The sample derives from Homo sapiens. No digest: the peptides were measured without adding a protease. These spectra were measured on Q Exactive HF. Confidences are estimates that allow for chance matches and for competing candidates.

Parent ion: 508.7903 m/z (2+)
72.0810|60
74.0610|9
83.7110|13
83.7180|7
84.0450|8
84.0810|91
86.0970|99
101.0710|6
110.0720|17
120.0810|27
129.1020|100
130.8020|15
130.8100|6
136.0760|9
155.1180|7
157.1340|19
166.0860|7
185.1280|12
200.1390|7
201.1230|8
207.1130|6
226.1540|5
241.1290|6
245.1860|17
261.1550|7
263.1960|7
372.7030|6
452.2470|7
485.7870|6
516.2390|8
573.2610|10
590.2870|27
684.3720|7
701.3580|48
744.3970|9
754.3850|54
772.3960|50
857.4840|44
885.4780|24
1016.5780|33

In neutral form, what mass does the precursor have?
1015.566 Da. Working: subtract the proton mass 1.00728 from the m/z, then multiply by 2.

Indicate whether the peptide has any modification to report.
No.

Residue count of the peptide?
Peptide length = 9 residues.

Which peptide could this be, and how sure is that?
1) TREEGKALL 99%

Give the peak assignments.
86.0970 = imm(L/I), 84.0810 = imm(K-NH3), 754.3850 = b7-H2O, 772.3960 = b7, 701.3580 = b6, 857.4840 = a8, 1016.5780 = p, 885.4780 = b8, 245.1860 = y2, 573.2610 = b5, 74.0610 = a1, 744.3970 = a7, 516.2390 = b4, 84.0450 = imm(E-H2O), 241.1290 = b2-NH3

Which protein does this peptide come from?
Cell division cycle protein 23 homolog (CDC23, Q9UJX2), residues 542 to 550.

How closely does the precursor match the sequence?
The theoretical value, m/z 508.7904, yields a relative error of -0.2 ppm.

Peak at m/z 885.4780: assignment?
m/z: 885.4780 | Ion: b8 | Description: the first 8 residues (TREEGKAL), charge 1+

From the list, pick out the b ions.
b4, b5, b6, b7 and b8.